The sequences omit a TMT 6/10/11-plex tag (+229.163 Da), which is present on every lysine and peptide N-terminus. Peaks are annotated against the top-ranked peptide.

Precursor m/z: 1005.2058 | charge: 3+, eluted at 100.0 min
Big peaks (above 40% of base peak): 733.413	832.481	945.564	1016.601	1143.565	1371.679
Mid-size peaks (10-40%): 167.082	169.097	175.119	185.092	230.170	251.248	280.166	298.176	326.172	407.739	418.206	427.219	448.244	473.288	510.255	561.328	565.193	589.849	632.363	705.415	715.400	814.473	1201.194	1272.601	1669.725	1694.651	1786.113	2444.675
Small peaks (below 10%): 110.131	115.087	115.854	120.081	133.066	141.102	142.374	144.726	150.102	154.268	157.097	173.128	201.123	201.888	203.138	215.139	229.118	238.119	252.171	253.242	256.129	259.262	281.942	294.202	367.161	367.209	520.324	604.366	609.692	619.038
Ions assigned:
mz,ion
175.119,y1
418.206,y3
1143.565,y10
1272.601,y11
1371.679,y12
448.244,b2
561.328,b3
632.363,b4
733.413,b5
832.481,b6
945.564,b7
1016.601,b8
715.400,b5-H2O
814.473,b6-H2O
604.366,a4
705.415,a5
141.102,internal AP-CO
157.097,internal PS-CO
167.082,internal PS-H2O
169.097,internal AP
173.128,internal SL-CO
185.092,internal PS
201.123,internal SL
229.118,internal VE
238.119,internal APS-H2O
256.129,internal APS
280.166,internal PSL-H2O
298.176,internal PSL
326.172,internal VEP
427.219,internal PSLE
230.170,tag ion
Proposed sequence: MSLATVIAPSLETVVEPASELLDNER
ID confidence: 90%
Modifications: only the fixed ones
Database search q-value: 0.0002
Measured neutral mass: 3012.596 Da

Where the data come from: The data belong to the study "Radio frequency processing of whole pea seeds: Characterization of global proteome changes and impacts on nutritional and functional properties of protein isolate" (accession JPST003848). Origin (species): Lathyrus oleraceus subsp. oleraceus. Recorded for this sample: material: seed protein isolate. Digestion was done with trypsin. These spectra were measured on Q Exactive.